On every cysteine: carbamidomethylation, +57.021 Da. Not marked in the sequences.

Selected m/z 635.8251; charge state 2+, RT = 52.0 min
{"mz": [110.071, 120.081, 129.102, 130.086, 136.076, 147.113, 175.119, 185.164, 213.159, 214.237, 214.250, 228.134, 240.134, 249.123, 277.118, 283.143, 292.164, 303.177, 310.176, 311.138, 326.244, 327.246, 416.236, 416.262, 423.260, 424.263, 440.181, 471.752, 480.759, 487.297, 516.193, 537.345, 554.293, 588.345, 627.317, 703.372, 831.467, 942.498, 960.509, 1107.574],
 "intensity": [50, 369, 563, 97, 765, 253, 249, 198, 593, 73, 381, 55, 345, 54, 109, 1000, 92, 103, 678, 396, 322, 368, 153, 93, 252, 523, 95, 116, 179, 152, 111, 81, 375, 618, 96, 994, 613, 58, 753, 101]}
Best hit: YFEKDTALQR (confidence 0.99)
Modified residues: none | Molecular formula: C57H87N15O18 | Calculated monoisotopic mass: 1269.6354 Da | Precursor error: +0.2 ppm | Share of listed intensity explained: 59% | Precursor neutral mass: 1269.636 Da | Residues whose order the peaks leave open: none
Marked peaks: y1 at 175.119, y2 at 303.177, y3 at 416.262, y4 at 487.297, y5 at 588.345, y6 at 703.372, y7 at 831.467, y7++ at 416.236, y8 at 960.509, y8++ at 480.759, y9 at 1107.574, y9++ at 554.293, b2 at 311.138, b3 at 440.181, y8-H2O at 942.498, y8-H2O++ at 471.752, a2 at 283.143, internal FE-CO at 249.123, internal FE at 277.118, immonium F at 120.081, immonium Y at 136.076

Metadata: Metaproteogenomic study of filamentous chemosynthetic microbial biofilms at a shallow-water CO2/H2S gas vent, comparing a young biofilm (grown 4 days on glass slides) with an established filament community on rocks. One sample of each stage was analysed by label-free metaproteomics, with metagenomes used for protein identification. Recorded for this sample: organism: microbial mat metagenome (Epsilon- and Gammaproteobacteria); material: filamentous microbial biofilm; setting: shallow-water marine gas vent, about 3 m depth; extract: total protein, Laemmli buffer and urea, in-gel trypsin digest; method: label-free nanoLC-MS/MS, C18, Q Exactive HF, data-dependent acquisition. Enzyme used for proteolysis: trypsin.